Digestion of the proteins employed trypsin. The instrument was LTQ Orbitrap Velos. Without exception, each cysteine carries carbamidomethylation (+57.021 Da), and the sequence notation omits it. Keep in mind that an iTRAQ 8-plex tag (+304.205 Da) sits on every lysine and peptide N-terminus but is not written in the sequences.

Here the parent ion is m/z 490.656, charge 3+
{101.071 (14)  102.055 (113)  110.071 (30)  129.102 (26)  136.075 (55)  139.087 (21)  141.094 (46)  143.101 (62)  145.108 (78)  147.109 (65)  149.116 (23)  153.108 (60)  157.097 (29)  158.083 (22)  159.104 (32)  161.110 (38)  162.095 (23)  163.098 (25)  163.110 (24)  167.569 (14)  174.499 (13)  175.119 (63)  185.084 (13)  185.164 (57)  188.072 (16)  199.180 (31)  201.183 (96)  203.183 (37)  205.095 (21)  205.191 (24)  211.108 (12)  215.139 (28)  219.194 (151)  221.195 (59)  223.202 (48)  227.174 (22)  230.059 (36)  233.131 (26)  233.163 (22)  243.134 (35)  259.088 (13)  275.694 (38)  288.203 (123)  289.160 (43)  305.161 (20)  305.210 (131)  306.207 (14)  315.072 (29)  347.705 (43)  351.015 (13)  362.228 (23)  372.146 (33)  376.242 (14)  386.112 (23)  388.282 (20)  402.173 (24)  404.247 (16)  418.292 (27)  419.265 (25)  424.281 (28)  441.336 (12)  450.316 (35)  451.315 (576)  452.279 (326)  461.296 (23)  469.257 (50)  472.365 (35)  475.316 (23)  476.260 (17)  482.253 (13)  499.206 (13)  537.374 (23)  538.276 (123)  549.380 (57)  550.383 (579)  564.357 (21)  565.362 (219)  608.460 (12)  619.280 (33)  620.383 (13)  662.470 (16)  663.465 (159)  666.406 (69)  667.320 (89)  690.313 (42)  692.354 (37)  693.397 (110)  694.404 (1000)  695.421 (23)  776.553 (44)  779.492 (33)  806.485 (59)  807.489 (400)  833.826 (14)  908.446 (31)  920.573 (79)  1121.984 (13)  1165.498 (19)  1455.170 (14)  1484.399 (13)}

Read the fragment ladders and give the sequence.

The precursor ion at m/z 490.656 carries charge 3+, so its neutral mass is 1468.946 Da.

y fragments, read from the C-terminus, starting with one water and one proton (19.018):
y1 451.315: +432.297 = K(+304.21)
y2 550.383: +99.068 = V
y3 663.465: +113.082 = L/I
y4 776.553: +113.088 = L/I
Remainder from the last y ion to MH+: 693.40 = an unresolved gap

Beginning at a proton (1.007), read the b ions from the N-terminus:
b1 452.279: +451.272 = F with the terminal +304.21
b2 565.362: +113.083 = L/I
b3 694.404: +129.042 = E
b4 807.489: +113.085 = L/I
b5 920.573: +113.084 = L/I
Final b -> MH+ less water: 531.37 = a gap that may be K(+304.21) + V (this step gives no order)

The spectrum is assigned to FIEIIVK, calculated mass 1468.948 Da. The mass differences alone cannot distinguish L from I.

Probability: 99%
Peak annotations: 102.055 imm(E), 199.180 II-CO internal, 215.139 IE-CO internal, 227.174 II internal, 243.134 IE internal, 275.694 y2++, 305.210 whole tag, 424.281 a1, 451.315 y1, 452.279 b1, 537.374 a2, 550.383 y2, 565.362 b2, 663.465 y3, 666.406 a3, 694.404 b3, 776.553 y4, 779.492 a4, 807.489 b4, 920.573 b5